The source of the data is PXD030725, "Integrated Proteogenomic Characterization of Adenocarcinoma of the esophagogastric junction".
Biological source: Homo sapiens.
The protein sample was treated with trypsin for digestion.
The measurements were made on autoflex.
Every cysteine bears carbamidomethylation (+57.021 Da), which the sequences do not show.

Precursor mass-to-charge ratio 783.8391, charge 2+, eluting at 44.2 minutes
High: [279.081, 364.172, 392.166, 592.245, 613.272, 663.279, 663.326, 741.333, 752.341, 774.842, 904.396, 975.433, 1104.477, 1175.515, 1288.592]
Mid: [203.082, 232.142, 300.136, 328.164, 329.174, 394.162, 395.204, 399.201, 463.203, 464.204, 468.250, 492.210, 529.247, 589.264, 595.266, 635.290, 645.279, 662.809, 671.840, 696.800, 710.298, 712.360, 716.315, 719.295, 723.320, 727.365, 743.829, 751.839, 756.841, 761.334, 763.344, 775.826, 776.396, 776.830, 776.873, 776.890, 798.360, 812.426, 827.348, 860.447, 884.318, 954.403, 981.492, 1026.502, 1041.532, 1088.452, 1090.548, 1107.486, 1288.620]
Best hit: M(ox)MIAEAYQSMYGR
Certainty: moderate
Alternatives: MM(ox)IAEAYQSMYGR [very weak]
The peaks do not settle the modification site.
Protein: Annexin A10 (ANXA10, Q9UJ72); Precursor neutral mass: 1565.664 Da
What each peak is for the leading candidate: 232.142 y2 +GR, 395.204 y3 +Y, 613.272 y5 +SM, 741.333 y6 +Q, 904.396 y7 +Y, 975.433 y8 +A, 1104.477 y9 +E, 1175.515 y10 +A, 1288.592 y11 +I, 279.081 b2 +M(ox)M, 392.166 b3 +I, 463.203 b4 +A, 592.245 b5 +E, 663.279 b6 +A, 954.403 b8 +YQ, 595.266 y5-H2O, 723.320 y6-H2O, 645.279 b6-H2O, 364.172 a3, 635.290 a6, 751.839 parent-CH4SO++, 774.842 parent-H2O++, 492.210 internal EAYQ, 752.341 parent-CH4SO++ M+1